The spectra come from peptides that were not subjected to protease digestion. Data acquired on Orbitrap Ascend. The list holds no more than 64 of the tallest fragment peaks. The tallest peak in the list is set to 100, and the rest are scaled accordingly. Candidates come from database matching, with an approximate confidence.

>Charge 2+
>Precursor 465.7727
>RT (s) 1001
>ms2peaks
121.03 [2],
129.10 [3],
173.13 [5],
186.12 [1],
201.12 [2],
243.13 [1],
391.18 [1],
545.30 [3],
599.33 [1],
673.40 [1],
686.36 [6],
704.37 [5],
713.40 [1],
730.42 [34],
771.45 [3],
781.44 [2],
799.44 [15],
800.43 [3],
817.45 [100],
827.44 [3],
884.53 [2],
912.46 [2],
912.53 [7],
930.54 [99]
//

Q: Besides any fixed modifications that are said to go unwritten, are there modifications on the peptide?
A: Modifications to report: none.

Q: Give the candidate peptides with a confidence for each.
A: ISGKRQEL
Probability correct: 0.99

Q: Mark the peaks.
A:
ion	m/z
y7	817.45
precursor	930.54
y6	730.42
b7	799.44
a2	173.13
y4	545.30
a7	771.45
b2	201.12
b7-H2O	781.44
y2-H2O	243.13
internal GK	186.12
y5	673.40
y6-NH3	713.40

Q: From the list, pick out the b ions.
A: b2 and b7.

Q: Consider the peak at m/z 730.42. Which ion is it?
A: That's y6 at m/z 730.42, in other words the last 6 residues (GKRQEL), charge 1+.